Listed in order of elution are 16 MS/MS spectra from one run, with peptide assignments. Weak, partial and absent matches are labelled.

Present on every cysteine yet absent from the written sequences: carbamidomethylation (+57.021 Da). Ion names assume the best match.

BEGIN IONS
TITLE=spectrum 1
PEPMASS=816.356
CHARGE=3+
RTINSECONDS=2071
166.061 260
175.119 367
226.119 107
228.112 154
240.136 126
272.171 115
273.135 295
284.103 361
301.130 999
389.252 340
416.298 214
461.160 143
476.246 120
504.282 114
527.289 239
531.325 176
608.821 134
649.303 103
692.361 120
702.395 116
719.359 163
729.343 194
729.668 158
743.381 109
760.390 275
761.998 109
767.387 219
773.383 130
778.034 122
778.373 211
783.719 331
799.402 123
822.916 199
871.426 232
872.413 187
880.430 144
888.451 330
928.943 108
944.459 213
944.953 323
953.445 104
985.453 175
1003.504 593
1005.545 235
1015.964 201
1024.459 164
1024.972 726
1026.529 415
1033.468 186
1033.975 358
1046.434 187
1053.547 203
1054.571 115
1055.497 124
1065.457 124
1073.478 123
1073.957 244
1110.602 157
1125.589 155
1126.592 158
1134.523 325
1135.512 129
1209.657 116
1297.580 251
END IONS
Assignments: y1 (175.119); y3 (389.252); y4 (504.282); y6 (692.361); b2 (301.130); b3 (461.160); a2 (273.135)
Peptide call: YHCENPASCRS[Phospho]PTLSTDTLR as its M+2 isotope (0.40); alternatively YHCENPASCRSPT[Phospho]LSTDTLR as its M+2 isotope (0.25); alternatively YHCENPAS[Phospho]CRSPTLSTDTLR as its M+2 isotope (0.10)
Positional isomers that this scan does not fully resolve.

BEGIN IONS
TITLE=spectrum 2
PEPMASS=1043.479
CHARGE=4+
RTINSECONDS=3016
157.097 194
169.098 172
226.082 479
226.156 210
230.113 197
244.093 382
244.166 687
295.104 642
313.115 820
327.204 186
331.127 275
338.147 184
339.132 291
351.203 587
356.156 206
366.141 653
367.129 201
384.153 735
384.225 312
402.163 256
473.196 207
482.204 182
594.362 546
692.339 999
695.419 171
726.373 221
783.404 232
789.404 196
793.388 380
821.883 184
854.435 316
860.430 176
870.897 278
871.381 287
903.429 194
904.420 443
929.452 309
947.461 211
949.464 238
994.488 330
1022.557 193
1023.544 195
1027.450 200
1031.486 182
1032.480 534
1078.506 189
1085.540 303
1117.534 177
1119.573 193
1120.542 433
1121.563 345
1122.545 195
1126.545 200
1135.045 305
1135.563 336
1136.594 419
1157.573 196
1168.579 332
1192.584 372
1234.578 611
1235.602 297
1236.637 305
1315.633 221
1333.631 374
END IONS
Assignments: y2 (244.166); y4 (482.204); y6 (692.339); y7 (793.388); y10 (1120.542); y11 (1234.578); b2 (244.093); b3 (331.127); b4 (402.163); b5 (473.196); y2-H2O (226.156); y3-H3PO4 (327.204); y4-H3PO4 (384.225); y6-H3PO4 (594.362); y8-H2O (903.429); y8-NH3 (904.420); y9-H2O (1031.486); y9-NH3 (1032.480); y10-H3PO4 (1022.557); y11-H3PO4 (1136.594); y12-H2O (1315.633); b2-H2O (226.082); b3-H2O (313.115); b4-H2O (384.153); b20-H3PO4²⁺ (1027.450); AP internal (169.098); QT internal (230.113)
Peptide call: ENSAAPS[Phospho]PGRPQSAS[Phospho]PAKEEQKSETLVNAQQTPLGT[Phospho]PK (0.45); alternatively ENSAAPSPGRPQS[Phospho]AS[Phospho]PAKEEQKSETLVNAQQTPLGT[Phospho]PK (0.15); alternatively ENSAAPS[Phospho]PGRPQS[Phospho]ASPAKEEQKSETLVNAQQTPLGT[Phospho]PK (0.10)
Positional isomers that this scan does not fully resolve.

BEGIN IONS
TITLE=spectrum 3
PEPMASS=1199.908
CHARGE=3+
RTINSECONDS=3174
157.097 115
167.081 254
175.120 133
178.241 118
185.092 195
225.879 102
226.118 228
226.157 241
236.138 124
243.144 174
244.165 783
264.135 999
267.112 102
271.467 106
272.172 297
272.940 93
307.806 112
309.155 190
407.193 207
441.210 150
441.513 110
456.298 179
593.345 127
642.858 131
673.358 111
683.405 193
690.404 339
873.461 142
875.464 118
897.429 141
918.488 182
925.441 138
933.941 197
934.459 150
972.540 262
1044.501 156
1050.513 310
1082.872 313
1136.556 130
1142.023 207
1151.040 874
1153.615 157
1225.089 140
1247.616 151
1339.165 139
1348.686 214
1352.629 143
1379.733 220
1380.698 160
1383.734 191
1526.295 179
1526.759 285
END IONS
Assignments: y2 (244.165); y7 (683.405); y13 (1153.615); y15 (1379.733); b20²⁺ (1044.501); y2-H2O (226.157); y27-NH3²⁺ (1339.165); b2-H3PO4 (167.081)
Peptide call: S[Phospho]PSPPPDGSPAATPEIRVNHEPEPASGASPGATIPK as its M+2 isotope (0.20); alternatively SPSPPPDGS[Phospho]PAATPEIRVNHEPEPASGASPGATIPK as its M+2 isotope (0.10); alternatively SPSPPPDGSPAAT[Phospho]PEIRVNHEPEPASGASPGATIPK as its M+2 isotope (0.10); alternatively SPS[Phospho]PPPDGSPAATPEIRVNHEPEPASGASPGATIPK as its M+2 isotope (0.10)
Positional isomers that this scan does not fully resolve.

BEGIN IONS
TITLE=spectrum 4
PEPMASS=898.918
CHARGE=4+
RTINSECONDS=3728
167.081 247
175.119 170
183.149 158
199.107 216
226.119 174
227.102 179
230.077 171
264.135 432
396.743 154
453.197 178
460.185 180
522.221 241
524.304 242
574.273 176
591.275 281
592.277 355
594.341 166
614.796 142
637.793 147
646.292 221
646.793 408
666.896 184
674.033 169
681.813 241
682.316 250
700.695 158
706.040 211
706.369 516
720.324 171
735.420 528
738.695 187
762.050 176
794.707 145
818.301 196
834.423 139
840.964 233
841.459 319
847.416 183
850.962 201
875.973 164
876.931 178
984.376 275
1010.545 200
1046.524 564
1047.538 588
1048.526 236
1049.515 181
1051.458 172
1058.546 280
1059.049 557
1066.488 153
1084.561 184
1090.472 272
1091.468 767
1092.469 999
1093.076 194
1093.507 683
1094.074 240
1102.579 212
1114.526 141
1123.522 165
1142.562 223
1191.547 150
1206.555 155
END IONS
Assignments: y1 (175.119); y7²⁺ (396.743); y10²⁺ (524.304); y13²⁺ (666.896); y14²⁺ (735.420); y16²⁺ (840.964); y20²⁺ (1059.049); y20³⁺ (706.369); b2 (199.107); b7 (818.301); y22-NH3²⁺ (1142.562); b6-H3PO4 (591.275); b7-H3PO4 (720.324); b9-H3PO4 (984.376); PPEE internal (453.197); y16²⁺ isotope (841.459)
Peptide call: TPS[Phospho]PPEEPS[Phospho]PLPSPTAS[Phospho]PNHTLAPASPAPVRPR (0.30); alternatively TPS[Phospho]PPEEPSPLPS[Phospho]PTAS[Phospho]PNHTLAPASPAPVRPR (0.30); alternatively TPS[Phospho]PPEEPS[Phospho]PLPS[Phospho]PTASPNHTLAPASPAPVRPR (0.10)
Positional isomers that this scan does not fully resolve.

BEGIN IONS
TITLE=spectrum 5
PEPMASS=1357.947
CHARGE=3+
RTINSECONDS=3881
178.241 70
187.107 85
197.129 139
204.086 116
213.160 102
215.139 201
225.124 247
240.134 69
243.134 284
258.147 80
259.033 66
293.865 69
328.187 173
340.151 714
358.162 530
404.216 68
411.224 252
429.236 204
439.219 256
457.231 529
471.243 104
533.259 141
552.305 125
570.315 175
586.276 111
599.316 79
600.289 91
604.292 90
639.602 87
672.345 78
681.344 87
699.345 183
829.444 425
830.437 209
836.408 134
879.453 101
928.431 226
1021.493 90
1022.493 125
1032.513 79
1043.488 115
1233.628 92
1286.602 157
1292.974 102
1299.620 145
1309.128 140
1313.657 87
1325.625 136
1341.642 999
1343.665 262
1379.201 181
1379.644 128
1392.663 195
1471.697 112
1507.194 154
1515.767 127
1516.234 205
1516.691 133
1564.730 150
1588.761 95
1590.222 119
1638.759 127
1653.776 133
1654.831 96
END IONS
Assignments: y3 (404.216); y4 (533.259); y7 (829.444); b2 (243.134); b3 (358.162); b4 (457.231); b5 (570.315); y2-NH3 (258.147); b2-H2O (225.124); b3-H2O (340.151); b4-H2O (439.219); b5-H2O (552.305); b6-H2O (681.344); a2 (215.139); a4 (429.236); VL internal (213.160); APA internal (240.134); IDV internal (328.187)
Peptide call: EIDVLEFGESAPAASKENSAAPSPGRPQS[Phospho]AS[Phospho]PAKEEQK as its M+2 isotope (0.40); alternatively EIDVLEFGESAPAASKENSAAPS[Phospho]PGRPQSAS[Phospho]PAKEEQK as its M+2 isotope (0.35); alternatively EIDVLEFGESAPAASKENSAAPS[Phospho]PGRPQS[Phospho]ASPAKEEQK as its M+2 isotope (0.05)
Positional isomers that this scan does not fully resolve.

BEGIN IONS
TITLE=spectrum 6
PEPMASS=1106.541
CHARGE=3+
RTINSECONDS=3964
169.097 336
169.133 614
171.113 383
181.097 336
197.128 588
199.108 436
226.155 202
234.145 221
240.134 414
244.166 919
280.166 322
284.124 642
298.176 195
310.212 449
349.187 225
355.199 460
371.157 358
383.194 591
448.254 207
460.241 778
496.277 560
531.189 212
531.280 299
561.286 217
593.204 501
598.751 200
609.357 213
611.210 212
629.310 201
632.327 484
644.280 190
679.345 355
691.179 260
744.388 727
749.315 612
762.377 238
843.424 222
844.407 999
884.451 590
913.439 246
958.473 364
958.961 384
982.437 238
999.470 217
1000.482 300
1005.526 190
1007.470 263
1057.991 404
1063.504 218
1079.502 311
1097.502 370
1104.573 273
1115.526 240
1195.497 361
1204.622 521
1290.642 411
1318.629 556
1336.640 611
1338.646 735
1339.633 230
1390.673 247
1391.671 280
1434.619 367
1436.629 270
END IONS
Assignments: y2 (244.166); y4 (460.241); y5 (561.286); y6 (632.327); y8 (844.407); y11 (1195.497); y14 (1434.619); b3 (284.124); b4 (383.194); b5 (496.277); b6 (609.357); y2-H2O (226.155); y3-H2O (355.199); y14-H3PO4 (1336.640); PAA internal (240.134); PTV-H2O internal (280.166); PTV internal (298.176); PVL internal (310.212)
Peptide call: ADPVLLNNHSNLKPAPTVPAAPSS[Phospho]PDATSEPK as its M+2 isotope (0.80); alternatively ADPVLLNNHSNLKPAPTVPAAPS[Phospho]SPDATSEPK as its M+2 isotope (0.05)
Positional isomers that this scan does not fully resolve.
Species: Mus musculus

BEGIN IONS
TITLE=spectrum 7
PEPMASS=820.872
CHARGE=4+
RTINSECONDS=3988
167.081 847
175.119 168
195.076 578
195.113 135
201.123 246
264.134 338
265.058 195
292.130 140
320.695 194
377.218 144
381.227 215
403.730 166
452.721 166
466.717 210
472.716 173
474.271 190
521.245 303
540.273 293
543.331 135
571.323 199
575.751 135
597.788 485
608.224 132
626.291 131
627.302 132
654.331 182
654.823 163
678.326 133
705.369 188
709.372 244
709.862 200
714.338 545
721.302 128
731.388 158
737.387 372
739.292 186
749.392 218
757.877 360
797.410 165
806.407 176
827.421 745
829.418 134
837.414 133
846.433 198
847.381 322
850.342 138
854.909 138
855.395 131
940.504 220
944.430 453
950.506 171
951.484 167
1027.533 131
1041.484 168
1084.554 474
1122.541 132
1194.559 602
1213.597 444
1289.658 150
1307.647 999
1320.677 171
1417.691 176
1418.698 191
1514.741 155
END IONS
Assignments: y3 (381.227); y7 (847.381); y8 (944.430); y8²⁺ (472.716); y9 (1041.484); y9²⁺ (521.245); y15²⁺ (855.395); b7 (837.414); b8 (950.506); b9²⁺ (540.273); b10 (1194.559); b10²⁺ (597.788); b11 (1307.647); b11²⁺ (654.331); y7-H3PO4 (749.392); y13-H3PO4 (1417.691); y14-H3PO4 (1514.741); y14-H3PO4²⁺ (757.877); y15-H3PO4²⁺ (806.407); b11-H2O (1289.658); y13-H3PO4 isotope (1418.698)
Peptide call: VKEVHDELEDLPS[Phospho]PPPPLS[Phospho]PPPTTS[Phospho]PHK (0.70); alternatively VKEVHDELEDLPS[Phospho]PPPPLS[Phospho]PPPTT[Phospho]SPHK (0.10); alternatively VKEVHDELEDLPS[Phospho]PPPPLS[Phospho]PPPT[Phospho]TSPHK (0.10)
Positional isomers that this scan does not fully resolve.
Species: Mus musculus

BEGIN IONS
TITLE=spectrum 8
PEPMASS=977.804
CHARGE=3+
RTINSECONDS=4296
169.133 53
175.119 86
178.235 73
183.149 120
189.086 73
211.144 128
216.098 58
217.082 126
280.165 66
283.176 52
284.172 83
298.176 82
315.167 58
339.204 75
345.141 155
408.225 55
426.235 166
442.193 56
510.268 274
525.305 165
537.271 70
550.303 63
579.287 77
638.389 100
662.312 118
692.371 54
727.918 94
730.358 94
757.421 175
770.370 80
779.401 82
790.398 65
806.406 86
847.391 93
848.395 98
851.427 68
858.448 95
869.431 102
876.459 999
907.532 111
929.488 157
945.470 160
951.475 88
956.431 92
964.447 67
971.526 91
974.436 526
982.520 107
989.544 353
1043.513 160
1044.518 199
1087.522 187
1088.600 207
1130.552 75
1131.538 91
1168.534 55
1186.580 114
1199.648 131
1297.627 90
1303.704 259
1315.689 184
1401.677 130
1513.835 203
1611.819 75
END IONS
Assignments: y1 (175.119); y6 (662.312); y8 (847.391); y10 (1043.513); y11 (1130.552); y8 isotope (848.395); y10 isotope (1044.518)
Peptide call: GRIPIVAQNSEEES[Phospho]PLSPVGQPMGMAR as its M+1 isotope (0.40); alternatively GRIPIVAQNS[Phospho]EEESPLSPVGQPMGMAR as its M+1 isotope (0.10)
Positional isomers that this scan does not fully resolve.

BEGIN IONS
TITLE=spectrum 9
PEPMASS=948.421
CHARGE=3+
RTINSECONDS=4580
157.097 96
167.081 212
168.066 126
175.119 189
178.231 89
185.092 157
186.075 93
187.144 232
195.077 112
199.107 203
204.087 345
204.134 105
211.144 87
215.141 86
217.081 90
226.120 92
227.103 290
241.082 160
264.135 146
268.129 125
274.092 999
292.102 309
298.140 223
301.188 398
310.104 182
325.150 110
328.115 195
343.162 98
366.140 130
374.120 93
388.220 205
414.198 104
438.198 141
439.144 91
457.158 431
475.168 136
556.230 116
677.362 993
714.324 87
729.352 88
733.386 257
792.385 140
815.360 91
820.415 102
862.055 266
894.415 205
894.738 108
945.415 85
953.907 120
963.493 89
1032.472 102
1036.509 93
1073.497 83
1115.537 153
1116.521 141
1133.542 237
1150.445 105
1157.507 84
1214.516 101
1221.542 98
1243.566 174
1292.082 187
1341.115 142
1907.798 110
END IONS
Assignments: y2 (204.134); y3 (301.188); y4 (388.220); y7 (733.386); y8 (820.415); y10 (1036.509); y11 (1133.542); y11-H2O (1115.537); y11-NH3 (1116.521)
Peptide call: GYSYFTGSSPPLS[Phospho]PSTPSESPTFSPGK as its M+1 isotope (0.20); alternatively GYSYFTGSS[Phospho]PPLSPSTPSESPTFSPGK as its M+1 isotope (0.15); alternatively GYSY[Phospho]FTGSSPPLSPSTPSESPTFSPGK as its M+1 isotope (0.10); alternatively GY[Phospho]SYFTGSSPPLSPSTPSESPTFSPGK as its M+1 isotope (0.10)
Positional isomers that this scan does not fully resolve.

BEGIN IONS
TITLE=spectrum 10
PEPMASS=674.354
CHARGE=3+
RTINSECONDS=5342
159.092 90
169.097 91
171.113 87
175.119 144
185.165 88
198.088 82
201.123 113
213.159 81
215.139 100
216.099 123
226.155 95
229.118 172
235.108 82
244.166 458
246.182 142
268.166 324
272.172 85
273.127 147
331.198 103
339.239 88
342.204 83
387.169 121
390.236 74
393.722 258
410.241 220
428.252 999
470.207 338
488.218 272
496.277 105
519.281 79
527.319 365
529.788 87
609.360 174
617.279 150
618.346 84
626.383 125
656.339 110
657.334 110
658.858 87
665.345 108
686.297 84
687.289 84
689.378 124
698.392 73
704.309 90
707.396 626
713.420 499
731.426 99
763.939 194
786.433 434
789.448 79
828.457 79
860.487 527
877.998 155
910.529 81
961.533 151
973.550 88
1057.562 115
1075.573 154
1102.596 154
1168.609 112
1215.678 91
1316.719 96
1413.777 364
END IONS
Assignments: none made
Peptide call: no confident match

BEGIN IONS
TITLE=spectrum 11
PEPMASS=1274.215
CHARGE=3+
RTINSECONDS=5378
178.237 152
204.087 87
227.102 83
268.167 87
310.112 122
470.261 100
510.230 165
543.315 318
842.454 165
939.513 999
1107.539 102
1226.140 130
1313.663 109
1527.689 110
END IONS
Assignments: none made
Peptide call: not identified

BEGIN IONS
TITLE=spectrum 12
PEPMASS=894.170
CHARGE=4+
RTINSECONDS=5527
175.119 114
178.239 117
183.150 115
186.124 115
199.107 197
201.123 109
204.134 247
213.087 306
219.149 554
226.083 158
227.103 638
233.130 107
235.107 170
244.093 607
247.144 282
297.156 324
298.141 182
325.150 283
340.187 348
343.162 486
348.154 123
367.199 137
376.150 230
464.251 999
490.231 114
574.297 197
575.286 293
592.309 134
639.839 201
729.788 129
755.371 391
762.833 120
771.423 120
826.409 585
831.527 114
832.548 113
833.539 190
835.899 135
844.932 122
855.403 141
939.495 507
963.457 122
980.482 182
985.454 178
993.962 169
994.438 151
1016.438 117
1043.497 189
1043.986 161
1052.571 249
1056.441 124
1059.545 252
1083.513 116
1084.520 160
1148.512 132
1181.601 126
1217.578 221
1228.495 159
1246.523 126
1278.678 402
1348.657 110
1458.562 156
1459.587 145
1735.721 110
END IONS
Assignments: y2 (204.134); y3 (367.199); y4 (464.251); y5 (592.309); y6 (755.371); y7 (826.409); y8 (939.495); y9 (1052.571); y11 (1278.678); y11²⁺ (639.839); b2 (244.093); b3 (343.162); b4 (490.231); b15 (1735.721); y2-H2O (186.124); y5-NH3 (575.286); b2-H2O (226.083); b3-H2O (325.150); TP internal (199.107); PD internal (213.087); VF-CO internal (219.149); PE internal (227.103); AY internal (235.107); VF internal (247.144); APE internal (298.141); PEI internal (340.187); PDY internal (376.150)
Peptide call: ENVFPGS[Phospho]TTRTFCGTPDYIAPEIIAYQPYGK as its M+1 isotope (0.25); alternatively ENVFPGSTTRTFCGT[Phospho]PDYIAPEIIAYQPYGK as its M+1 isotope (0.20); alternatively ENVFPGST[Phospho]TRTFCGTPDYIAPEIIAYQPYGK as its M+1 isotope (0.15); alternatively ENVFPGSTT[Phospho]RTFCGTPDYIAPEIIAYQPYGK as its M+1 isotope (0.15)
Positional isomers that this scan does not fully resolve.

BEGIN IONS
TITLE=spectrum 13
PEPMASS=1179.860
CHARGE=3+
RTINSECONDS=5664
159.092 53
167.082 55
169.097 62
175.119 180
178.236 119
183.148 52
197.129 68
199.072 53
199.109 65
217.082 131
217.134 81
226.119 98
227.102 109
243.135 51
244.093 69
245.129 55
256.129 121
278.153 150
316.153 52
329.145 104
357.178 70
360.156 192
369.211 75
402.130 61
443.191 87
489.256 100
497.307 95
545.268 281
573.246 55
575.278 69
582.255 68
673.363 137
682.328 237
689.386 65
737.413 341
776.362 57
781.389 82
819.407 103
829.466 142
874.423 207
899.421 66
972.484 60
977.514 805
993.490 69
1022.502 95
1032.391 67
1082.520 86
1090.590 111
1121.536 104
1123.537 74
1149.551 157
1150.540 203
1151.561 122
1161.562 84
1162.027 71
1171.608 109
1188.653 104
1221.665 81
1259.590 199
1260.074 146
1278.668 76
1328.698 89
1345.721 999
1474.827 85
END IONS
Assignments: y1 (175.119); y5 (545.268); y6 (682.328); y7 (781.389); y9 (977.514); y9²⁺ (489.256); y10 (1090.590); y13 (1345.721); y13²⁺ (673.363); y14²⁺ (737.413); y16²⁺ (829.466); b4 (329.145); y3-NH3 (360.156); y13-NH3 (1328.698); PA internal (169.097); PV internal (197.129); PF-CO internal (217.134); PF internal (245.129); PSA internal (256.129); PSAL internal (369.211)
Peptide call: AAADPFDT[Phospho]S[Phospho]S[Phospho]GS[Phospho]VQLIAIKPSALPVVHPASDR (0.80)

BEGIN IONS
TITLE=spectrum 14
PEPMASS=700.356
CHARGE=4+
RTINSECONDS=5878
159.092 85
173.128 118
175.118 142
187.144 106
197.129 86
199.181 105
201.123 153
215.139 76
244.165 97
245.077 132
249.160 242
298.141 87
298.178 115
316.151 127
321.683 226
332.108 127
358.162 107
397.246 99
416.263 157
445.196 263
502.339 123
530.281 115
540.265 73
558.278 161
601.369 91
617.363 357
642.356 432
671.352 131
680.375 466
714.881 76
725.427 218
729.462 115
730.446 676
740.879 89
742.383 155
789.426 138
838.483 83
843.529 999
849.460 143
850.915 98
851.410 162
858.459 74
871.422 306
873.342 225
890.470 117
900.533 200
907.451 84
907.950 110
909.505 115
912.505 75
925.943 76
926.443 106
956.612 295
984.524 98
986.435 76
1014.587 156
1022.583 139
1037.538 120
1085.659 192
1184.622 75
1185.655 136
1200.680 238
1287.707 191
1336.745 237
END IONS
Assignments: y1 (175.118); y4 (416.263); y6 (642.356); y6²⁺ (321.683); y7 (789.426); y8 (890.470); y9 (1037.538); y12²⁺ (680.375); y15²⁺ (850.915); y16²⁺ (907.451); b3 (298.178); b4 (397.246); b7 (742.383); b8 (871.422); b9 (984.524); b11 (1184.622); y13-H3PO4²⁺ (714.881); y16-H3PO4²⁺ (858.459); PEA internal (298.141); DEI internal (358.162); y15²⁺ isotope (851.410); y16²⁺ isotope (907.950)
Peptide call: TPVVMVDEILSSS[Phospho]PPKFTFPEAGLR as its M+1 isotope (0.90)
Elemental formula: C124H198N29O40PS; Matched intensity: 31%; Species: Mus musculus

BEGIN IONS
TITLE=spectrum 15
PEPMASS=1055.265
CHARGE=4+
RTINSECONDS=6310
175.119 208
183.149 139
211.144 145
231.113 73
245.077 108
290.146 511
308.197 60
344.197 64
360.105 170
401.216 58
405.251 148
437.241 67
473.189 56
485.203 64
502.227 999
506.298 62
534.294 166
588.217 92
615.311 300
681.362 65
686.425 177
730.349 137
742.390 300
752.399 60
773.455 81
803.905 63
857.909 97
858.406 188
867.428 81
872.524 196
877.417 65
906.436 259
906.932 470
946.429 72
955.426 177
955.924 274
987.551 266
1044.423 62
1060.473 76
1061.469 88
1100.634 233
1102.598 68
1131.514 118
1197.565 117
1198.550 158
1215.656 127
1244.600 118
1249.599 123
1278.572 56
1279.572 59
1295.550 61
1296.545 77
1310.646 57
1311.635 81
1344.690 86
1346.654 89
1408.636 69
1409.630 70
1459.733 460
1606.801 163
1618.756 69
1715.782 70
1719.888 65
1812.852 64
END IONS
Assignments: y1 (175.119); y2 (290.146); y4 (502.227); y5 (615.311); y16²⁺ (955.426); b2 (211.144); b3 (308.197); b4 (405.251); b7 (686.425); b8 (773.455); b9 (872.524); b10 (987.551); b11 (1100.634); b12 (1215.656); b14 (1459.733); b15 (1606.801); b16 (1719.888); y4-NH3 (485.203); y8-H3PO4 (946.429); y10-H3PO4 (1131.514); y11-H3PO4 (1278.572); y15-H3PO4²⁺ (857.909); y16-H3PO4²⁺ (906.436); a2 (183.149); DE internal (245.077); DED internal (360.105); EPLP internal (437.241); DLDE internal (473.189); PPPLE internal (534.294); PPPLEF internal (681.362); y15-H3PO4²⁺ isotope (858.406); y16-H3PO4²⁺ isotope (906.932); y16²⁺ isotope (955.924); y11-H3PO4 isotope (1279.572)
Peptide call: IPPPPLASVDLDEDFLFTEPLPPPLEFANS[Phospho]FDIPDDR as its M+2 isotope (0.85); alternatively IPPPPLASVDLDEDFLFTEPLPPPLEFAN[Deamidated]S[Phospho]FDIPDDR as its M+1 isotope (0.10)
A deamidated peptide is hard to tell from a heavier isotope of the unmodified one.
Elemental formula: C193H284N41O63P; Matched intensity: 72%; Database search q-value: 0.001; Species: Mus musculus

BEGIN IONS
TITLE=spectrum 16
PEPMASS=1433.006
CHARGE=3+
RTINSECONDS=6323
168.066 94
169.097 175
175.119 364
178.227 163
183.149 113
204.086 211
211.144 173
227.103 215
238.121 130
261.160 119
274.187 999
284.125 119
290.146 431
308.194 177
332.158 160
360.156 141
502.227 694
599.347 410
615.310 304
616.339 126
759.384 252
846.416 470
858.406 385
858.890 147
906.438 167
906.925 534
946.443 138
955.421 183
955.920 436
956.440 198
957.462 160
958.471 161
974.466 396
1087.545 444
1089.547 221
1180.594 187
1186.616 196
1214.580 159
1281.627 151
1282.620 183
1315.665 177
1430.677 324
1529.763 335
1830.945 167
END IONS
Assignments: y1 (175.119); y2 (274.187); y5 (599.347); y6 (759.384); y7 (846.416); y8 (974.466); y9 (1087.545); y10 (1186.616); y11 (1315.665); y12 (1430.677); y13 (1529.763); b2 (261.160); y8-NH3 (957.462); PI-CO internal (183.149); PI internal (211.144); PE internal (227.103); GPE internal (284.125); PDF internal (360.156); y8-NH3 isotope (958.471)
Peptide call: FLGPEIFFHPEFAN[Deamidated]PDFMESISDVVDEVIQSCPIDVR (0.70); alternatively FLGPEIFFHPEFANPDFMESISDVVDEVIQSCPIDVR as its M+1 isotope (0.20)
A deamidated peptide is hard to tell from a heavier isotope of the unmodified one.
Species: Mus musculus

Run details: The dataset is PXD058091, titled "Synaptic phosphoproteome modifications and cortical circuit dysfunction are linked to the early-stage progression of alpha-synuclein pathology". Species of origin: Mus musculus. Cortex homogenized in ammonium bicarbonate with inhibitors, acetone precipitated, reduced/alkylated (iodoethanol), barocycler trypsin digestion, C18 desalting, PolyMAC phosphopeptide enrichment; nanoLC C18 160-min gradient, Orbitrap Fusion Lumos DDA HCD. Conditions of this sample: strain: C57; material: sensorimotor cortex homogenate; treatment: monomeric alpha-synuclein (control); time: 3 months post-injection; extract: phosphopeptide enrichment (PolyMAC). Digestion: trypsin. Instrument: Orbitrap Fusion Lumos, HCD.